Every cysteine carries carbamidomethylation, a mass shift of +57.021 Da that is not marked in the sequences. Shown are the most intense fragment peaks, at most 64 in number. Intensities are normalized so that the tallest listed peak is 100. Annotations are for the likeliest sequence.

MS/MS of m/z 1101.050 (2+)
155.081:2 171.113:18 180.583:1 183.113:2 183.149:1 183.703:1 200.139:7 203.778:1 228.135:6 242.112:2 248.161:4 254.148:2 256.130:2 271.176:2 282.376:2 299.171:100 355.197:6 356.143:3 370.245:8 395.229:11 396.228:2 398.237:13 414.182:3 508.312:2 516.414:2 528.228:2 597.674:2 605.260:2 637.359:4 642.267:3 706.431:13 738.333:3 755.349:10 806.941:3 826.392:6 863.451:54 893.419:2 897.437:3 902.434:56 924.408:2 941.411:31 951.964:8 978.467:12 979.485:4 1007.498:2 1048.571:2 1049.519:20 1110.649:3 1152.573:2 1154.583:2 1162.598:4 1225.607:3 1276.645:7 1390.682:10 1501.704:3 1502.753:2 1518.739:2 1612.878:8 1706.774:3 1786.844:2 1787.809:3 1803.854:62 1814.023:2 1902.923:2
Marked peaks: {"155.081": "PG internal", "171.113": "b2", "200.139": "VQ-CO internal", "228.135": "VQ internal", "248.161": "y2", "254.148": "VPG internal", "271.176": "a3", "299.171": "b3", "356.143": "PEE internal", "370.245": "a4", "395.229": "y3", "398.237": "b4", "414.182": "PGMQ internal", "508.312": "y4", "637.359": "y5", "642.267": "PGMQNN internal", "863.451": "y7", "893.419": "y16-H2O 2+", "902.434": "y16 2+", "951.964": "y17 2+", "978.467": "y8", "1049.519": "y9", "1152.573": "b11", "1162.598": "y10", "1276.645": "y11", "1390.682": "y12", "1501.704": "y13-NH3", "1518.739": "y13", "1786.844": "y16-NH3", "1803.854": "y16", "1902.923": "y17"}
Call: AVQVPGMQNNIADPEELFTK
Posterior probability: 99%
Theoretical neutral mass: 2200.0834 Da; Explained intensity: 76%; Bond coverage: 14 of 19; Source protein: Serine/threonine-protein kinase 26 (STK26, Q9P289); Species: Homo sapiens; Neutral mass: 2200.085 Da; Residues the ladder does not order: A1-V2, P5-M7, P14-E15, T19-K20

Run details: The sample is from Homo sapiens. Sample conditions: material: peripheral blood mononuclear cell nuclear extract; treatment: none (nuclear proteome); extract: nuclear extract, FASP digest; method: label-free, SAX fractionation; fraction: SAX pH 4. MS2 fragmentation method: HCD.